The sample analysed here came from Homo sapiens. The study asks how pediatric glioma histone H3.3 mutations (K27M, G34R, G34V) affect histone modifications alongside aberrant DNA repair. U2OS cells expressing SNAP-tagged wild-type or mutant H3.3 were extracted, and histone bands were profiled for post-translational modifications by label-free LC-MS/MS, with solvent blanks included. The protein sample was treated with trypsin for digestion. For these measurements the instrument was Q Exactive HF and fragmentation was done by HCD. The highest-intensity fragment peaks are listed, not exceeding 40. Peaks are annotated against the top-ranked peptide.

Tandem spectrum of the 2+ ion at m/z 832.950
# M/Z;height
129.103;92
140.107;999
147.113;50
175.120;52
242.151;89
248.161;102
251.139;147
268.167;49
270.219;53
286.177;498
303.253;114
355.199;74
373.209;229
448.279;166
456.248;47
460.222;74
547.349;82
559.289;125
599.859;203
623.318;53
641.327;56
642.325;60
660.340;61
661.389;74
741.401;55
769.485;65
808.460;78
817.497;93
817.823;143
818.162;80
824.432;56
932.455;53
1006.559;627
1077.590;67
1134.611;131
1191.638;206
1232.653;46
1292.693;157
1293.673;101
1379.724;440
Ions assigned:
147.11: y1
248.16: y2
448.28: y4
547.35: y5
661.39: y6
808.46: y7
1006.56: y9
1077.59: y10
1134.61: y11
1191.64: y12
1292.69: y13
1379.72: y14
286.18: b2
373.21: b3
129.10: y1-H2O
268.17: b2-H2O
355.20: b3-H2O
456.25: b4-H2O
641.33: b7-H2O
824.43: prec-NH3(2+)
460.22: internal PTFN
559.29: internal PTFNV
660.34: internal PTFNVT
First choice: TK[+56.0262]STGGAPTFNVTVTK
ID confidence: high
Matched intensity: 60%; Source protein: Profilin-1 (PFN1, P07737); Protein positions: 90-105; Neutral mass: 1663.885 Da